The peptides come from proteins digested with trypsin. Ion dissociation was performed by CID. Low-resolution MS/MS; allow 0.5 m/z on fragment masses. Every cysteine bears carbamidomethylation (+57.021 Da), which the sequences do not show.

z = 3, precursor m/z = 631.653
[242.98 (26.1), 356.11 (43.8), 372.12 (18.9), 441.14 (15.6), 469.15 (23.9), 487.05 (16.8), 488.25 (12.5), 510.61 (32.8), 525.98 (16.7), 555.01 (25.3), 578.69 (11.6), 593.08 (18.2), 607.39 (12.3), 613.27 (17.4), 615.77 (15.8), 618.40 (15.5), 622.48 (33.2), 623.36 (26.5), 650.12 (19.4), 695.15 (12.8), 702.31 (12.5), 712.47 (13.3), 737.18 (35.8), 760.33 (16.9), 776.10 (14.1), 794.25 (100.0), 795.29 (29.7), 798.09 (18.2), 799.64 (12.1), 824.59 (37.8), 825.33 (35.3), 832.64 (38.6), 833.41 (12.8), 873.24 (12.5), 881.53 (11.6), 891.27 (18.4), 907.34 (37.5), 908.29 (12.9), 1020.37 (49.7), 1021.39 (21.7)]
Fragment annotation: y6 = 737.18, y9 = 1020.37, y9^2+ = 510.61, y12^3+ = 469.15, y13^2+ = 760.33, y14^2+ = 825.33, y15^2+ = 881.53, b7 = 873.24, b10^2+ = 578.69, b3-H2O = 356.11, y9 13C = 1021.39
Top candidate: MLEDERVPVSFVQSEK, probability 90%
Intensity explained: 31%
Backbone bonds with an ion: 6 of 15
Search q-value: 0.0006
Neutral mass: 1891.937 Da
Stretches of unproven order: E5-V7, P8-S10, F11-K16